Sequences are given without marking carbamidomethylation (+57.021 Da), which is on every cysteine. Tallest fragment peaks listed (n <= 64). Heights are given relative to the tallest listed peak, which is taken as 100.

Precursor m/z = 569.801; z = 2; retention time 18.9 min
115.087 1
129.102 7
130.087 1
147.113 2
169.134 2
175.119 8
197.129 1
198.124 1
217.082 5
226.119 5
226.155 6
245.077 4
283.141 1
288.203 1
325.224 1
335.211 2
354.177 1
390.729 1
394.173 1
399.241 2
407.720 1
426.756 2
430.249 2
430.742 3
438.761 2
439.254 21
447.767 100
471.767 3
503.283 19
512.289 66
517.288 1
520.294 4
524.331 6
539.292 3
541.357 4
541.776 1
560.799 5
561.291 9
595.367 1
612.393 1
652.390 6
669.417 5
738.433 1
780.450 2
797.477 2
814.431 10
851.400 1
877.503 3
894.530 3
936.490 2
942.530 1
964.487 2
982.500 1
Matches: {"DEPQGAPRLR": "confident"}
Modifications: none; Molecular formula: C47H79N17O16; Calculated monoisotopic mass: 1137.5891 Da; Matched intensity: 83%; Cleavages seen: 8 of 9; Neutral mass: 1137.587 Da; Residues whose order the peaks leave open: P7-R8
Assignments: 175.119 [y1], 198.124 [int(PQ-28)], 217.082 [a2], 226.119 [int(PQ)], 245.077 [b2], 283.141 [int(PQG)], 288.203 [y2], 335.211 [y6(2+)], 354.177 [int(PQGA)], 390.729 [y7-17(2+)], 399.241 [y7(2+)], 439.254 [y8-17(2+)], 447.767 [y8(2+)], 503.283 [y9-18(2+)], 512.289 [y9(2+)], 524.331 [y4-17], 541.357 [y4], 560.799 [precursor-18(2+)], 561.291 [precursor-17(2+)], 595.367 [y5-17], 612.393 [y5], 652.390 [y6-17], 669.417 [y6], 780.450 [y7-17], 797.477 [y7], 851.400 [b8], 877.503 [y8-17], 894.530 [y8], 936.490 [a9], 964.487 [b9]

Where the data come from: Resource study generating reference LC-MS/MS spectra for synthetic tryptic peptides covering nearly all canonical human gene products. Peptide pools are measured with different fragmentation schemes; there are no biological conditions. Experimental condition: run type: standard. How were the ions fragmented? By HCD. The sample consists of synthetic peptides.